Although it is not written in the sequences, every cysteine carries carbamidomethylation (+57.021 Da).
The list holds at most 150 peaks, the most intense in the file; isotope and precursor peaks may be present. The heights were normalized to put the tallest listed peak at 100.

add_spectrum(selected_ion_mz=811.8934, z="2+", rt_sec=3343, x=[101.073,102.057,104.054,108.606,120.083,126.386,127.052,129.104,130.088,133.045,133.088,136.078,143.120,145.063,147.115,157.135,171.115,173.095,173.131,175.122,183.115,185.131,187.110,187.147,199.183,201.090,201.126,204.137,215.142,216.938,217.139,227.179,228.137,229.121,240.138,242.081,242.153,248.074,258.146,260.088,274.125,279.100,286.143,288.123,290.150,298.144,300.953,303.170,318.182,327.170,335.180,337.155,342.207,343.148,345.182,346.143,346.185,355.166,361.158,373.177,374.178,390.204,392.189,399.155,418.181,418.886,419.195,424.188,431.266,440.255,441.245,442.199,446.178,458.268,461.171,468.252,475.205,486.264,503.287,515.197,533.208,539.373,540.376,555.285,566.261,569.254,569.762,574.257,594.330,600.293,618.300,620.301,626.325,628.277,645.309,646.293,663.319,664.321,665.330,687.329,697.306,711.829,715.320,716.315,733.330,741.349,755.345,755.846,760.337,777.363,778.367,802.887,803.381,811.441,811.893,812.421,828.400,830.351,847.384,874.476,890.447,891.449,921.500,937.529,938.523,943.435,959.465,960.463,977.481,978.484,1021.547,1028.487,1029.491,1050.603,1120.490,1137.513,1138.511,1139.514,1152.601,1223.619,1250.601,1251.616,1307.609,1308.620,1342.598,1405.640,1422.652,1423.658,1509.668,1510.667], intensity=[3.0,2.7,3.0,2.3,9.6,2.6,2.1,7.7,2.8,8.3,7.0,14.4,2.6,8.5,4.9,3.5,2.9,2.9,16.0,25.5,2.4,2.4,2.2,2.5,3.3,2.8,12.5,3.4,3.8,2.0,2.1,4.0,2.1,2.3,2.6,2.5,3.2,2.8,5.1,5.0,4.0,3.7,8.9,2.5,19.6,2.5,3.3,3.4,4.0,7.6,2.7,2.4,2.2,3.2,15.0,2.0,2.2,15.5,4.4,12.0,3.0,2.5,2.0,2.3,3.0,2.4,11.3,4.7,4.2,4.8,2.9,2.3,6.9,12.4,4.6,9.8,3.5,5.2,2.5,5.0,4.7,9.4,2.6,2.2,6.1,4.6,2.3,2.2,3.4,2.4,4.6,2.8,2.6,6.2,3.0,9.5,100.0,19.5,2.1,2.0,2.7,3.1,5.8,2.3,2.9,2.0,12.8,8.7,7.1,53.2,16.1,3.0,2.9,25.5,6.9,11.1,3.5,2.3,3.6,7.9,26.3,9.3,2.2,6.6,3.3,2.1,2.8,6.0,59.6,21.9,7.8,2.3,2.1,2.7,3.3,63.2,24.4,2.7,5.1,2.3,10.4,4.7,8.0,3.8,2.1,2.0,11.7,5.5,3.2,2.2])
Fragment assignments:
102.057 imm. E
120.083 imm. F
133.045 imm. C(cam)
143.120 internal GL-28
171.115 internal GL
173.131 a2
175.122 y1
183.115 b2-18
201.126 b2
228.137 internal LN
248.074 internal CS
274.125 internal LC
286.143 internal N(+0.98)GL
290.150 y2
298.144 b3-18
343.148 internal LCS-18
345.182 a4
346.185 a4 M+1
355.166 b4-18
361.158 internal LCS
373.177 b4
374.178 internal PFE
418.181 internal GLCS
419.195 y3
446.178 internal N(+0.98)GLC
458.268 a5
468.252 b5-18
475.205 internal CSLN
486.264 b5
566.261 y4
618.300 a6
645.309 y5-18
646.293 b6
663.319 y5
664.321 y5 M+1
665.330 y5 M+2
711.829 y12^2+
715.320 b7-18
733.330 b7
755.345 y13^2+
755.846 y13^2+ M+1
760.337 y6-17
777.363 y6
778.367 y6 M+1
802.887 prec-18^2+
803.381 prec-18^2+ M+1
811.893 prec^2+
828.400 b8-18
890.447 y7
891.449 y7 M+1
943.435 b9-17
959.465 y8-18
960.463 b9
977.481 y8
978.484 y8 M+1
1120.490 y9-17
1137.513 y9
1138.511 y9 M+1
1139.514 y9 M+2
1250.601 y10
1422.652 y12
1423.658 y12 M+1
Best match: LSN(+0.98)GLCSLNPFEDR [99%]
Elemental formula: C68H107N19O25S
Monoisotopic mass: 1621.7406 Da
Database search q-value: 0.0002
From protein: Ribonuclease R (rnr, A0A5F0MHQ2)
Location: 338-351
Precursor neutral mass: 1621.772 Da
Stretches of unproven order: N3-G4

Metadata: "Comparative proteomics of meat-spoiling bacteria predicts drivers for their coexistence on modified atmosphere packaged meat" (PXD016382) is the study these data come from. Conditions of this sample: material: bacterial cells; medium: meat simulation medium; time: exponential growth phase. Peptides were generated by digestion with trypsin. Tandem mass spectra were obtained on Q Exactive HF-X by means of HCD fragmentation.